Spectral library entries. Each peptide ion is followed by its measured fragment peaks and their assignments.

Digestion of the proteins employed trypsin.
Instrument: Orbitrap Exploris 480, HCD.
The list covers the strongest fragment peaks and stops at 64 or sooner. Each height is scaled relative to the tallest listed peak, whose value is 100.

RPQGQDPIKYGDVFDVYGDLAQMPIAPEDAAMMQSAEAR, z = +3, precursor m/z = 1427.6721
155.770 7
159.092 8
175.119 8 y1
183.149 8
186.076 8
204.087 10
254.161 16 b2
282.181 7 internal-PIA
416.262 9
567.296 10 b5
661.327 14 y6
678.339 8 b12++
682.326 100 b6
739.825 8
793.372 8
844.397 18 y16++
858.918 20 b15++
892.459 41 b8
908.452 14 b16++
909.480 10
910.420 11
923.401 11 y8
946.414 7
990.497 11
994.447 14 y9
1020.561 11 b9
1065.483 25 y10
1076.010 27 b19++
1094.939 8
1133.054 12
1168.072 15 b21++
1168.570 28 b21++ M+1
1176.586 8
1180.501 8 y11
1183.624 11 b10
1218.607 13
1223.591 12 b22-NH3++
1232.096 40 b22++
1259.619 11
1297.620 58 b23++
1355.668 13 b12
1356.928 9
1402.702 9 b25++
1403.183 15
1406.601 72 y13
1421.997 15 precursor-NH3+++
1438.206 23 b26++
1477.638 39 y14
1569.952 10
1590.712 10 y15
1609.778 9
1612.955 9
1687.774 95 y16
1800.841 18
1818.811 15 y17
1820.856 9
1946.901 14 y18
1947.861 10
2252.458 8
2445.249 11
3311.940 8
3520.937 10
3639.973 20
4330.152 9
Match confidence: almost certain, 99%